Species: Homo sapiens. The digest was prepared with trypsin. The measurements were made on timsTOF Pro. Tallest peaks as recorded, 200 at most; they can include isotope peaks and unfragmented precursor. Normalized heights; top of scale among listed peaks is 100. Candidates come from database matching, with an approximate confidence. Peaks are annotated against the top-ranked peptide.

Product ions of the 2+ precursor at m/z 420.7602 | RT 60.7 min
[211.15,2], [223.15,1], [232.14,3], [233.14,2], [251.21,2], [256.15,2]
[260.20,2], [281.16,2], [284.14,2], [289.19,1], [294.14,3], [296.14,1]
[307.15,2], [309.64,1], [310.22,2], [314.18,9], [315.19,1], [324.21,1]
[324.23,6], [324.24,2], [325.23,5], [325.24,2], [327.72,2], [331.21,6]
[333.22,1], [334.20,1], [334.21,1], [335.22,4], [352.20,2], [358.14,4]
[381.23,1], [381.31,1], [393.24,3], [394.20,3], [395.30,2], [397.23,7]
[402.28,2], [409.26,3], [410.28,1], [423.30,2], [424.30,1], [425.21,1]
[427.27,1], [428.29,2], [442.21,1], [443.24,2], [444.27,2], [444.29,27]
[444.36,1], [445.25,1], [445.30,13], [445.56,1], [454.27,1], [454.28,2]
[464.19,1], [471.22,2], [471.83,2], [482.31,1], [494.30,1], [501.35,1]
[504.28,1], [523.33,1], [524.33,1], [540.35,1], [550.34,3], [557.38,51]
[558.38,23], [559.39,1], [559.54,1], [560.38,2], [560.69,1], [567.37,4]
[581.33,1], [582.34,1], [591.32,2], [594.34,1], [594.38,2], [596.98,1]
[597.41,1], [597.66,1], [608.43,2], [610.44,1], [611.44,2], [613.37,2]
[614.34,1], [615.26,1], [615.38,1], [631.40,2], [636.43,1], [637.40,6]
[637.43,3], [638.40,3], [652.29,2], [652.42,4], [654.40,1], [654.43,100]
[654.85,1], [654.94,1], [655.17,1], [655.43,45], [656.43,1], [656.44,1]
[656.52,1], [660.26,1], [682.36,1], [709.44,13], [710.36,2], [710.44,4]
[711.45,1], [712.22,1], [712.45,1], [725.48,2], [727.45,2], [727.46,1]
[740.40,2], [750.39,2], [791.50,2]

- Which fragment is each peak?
  232.14 y2 +GR, 331.21 y3 +V, 444.29 y4 +L, 557.38 y5 +L, 654.43 y6 +P, 327.72 y6(2+), 284.14 b2 +WP, 397.23 b3 +L, 314.18 y3-17, 427.27 y4-17, 540.35 y5-17, 637.40 y6-17, 256.15 a2, 211.15 internal-PL, 423.30 internal-PLLV, 315.19 y3-17 isotope, 445.30 y4 isotope, 558.38 y5 isotope, 638.40 y6-17 isotope

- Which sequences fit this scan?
  WPLLVGR, confident

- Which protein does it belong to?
  Leucine-rich PPR motif-containing protein, mitochondrial (LRPPRC, P42704), residues 443 to 449.

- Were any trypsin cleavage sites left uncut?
  None.

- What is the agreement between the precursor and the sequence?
  By calculation the m/z is 420.7582, which means an error of +4.9 ppm.